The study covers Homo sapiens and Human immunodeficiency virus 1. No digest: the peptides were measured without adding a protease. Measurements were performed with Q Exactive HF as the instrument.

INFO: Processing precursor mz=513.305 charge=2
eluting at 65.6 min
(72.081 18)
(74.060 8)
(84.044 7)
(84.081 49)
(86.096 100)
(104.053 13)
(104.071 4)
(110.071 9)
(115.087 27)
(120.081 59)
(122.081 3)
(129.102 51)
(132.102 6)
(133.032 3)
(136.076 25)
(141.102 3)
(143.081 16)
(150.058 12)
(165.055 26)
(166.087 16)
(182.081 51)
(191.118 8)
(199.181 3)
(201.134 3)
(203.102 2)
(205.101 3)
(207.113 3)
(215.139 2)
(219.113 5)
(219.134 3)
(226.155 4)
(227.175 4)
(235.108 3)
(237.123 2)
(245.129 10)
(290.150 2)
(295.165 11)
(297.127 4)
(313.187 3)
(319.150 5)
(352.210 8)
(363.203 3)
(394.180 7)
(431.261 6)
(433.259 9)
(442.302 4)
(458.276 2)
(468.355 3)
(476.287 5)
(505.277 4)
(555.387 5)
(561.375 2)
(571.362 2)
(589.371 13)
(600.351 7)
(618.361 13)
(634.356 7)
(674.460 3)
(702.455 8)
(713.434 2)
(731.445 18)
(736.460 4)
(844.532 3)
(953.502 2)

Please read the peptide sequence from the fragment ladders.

From precursor m/z 513.305 and charge 2+, the neutral mass comes to 1024.595 Da.

Starting from water plus a proton (19.018), the y series reads from the C-terminus:
y1 182.081: +163.063 = Y
y2 295.165: +113.084 = L/I
y 736.460: +441.295 = residues left unassigned
Remaining mass between the last y ion and MH+: 289.14 = residues left unassigned

b ions read from the N-terminal end; the starting point is a proton (1.007):
b2 143.081: +142.074 = possibly A + A
b3 290.150: +147.069 = F
b5 505.277: +215.127 = a gap consistent with K + S
b6 618.361: +113.084 = L/I
b7 731.445: +113.084 = L/I
b8 844.532: +113.087 = L/I
The gap from the last b ion to the whole peptide (MH+, less water) is 163.06, which corresponds to Y

Putting the steps together: [gap 142.074]F[gap 215.127]LLLY. This is not a full sequence. Read L as L or I.

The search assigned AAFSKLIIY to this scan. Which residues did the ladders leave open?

142.074 Da is AA, whose residues add up to 142.074.
215.127 Da is SK, whose residues add up to 215.127.
Total: 1024.596 Da calculated, 1024.595 Da from the precursor.

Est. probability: 99%
Peak labels: 182.081 (y1+), 295.165 (y2+), 736.460 (y6+), 143.081 (b2+), 290.150 (b3+), 505.277 (b5+), 618.361 (b6+), 731.445 (b7+), 844.532 (b8+), 433.259 (y7-H2O++), 600.351 (b6-H2O+), 713.434 (b7-H2O+), 115.087 (a2+), 191.118 (internal-AF-CO), 199.181 (internal-LI-CO), 207.113 (internal-FS-CO), 219.113 (internal-AF), 227.175 (internal-LI), 235.108 (internal-FS), 363.203 (internal-FSK), 442.302 (internal-SKLI), 468.355 (internal-KLII), 476.287 (internal-FSKL), 84.081 (K-NH3 immonium), 86.096 (L/I immonium), 120.081 (F immonium), 136.076 (Y immonium)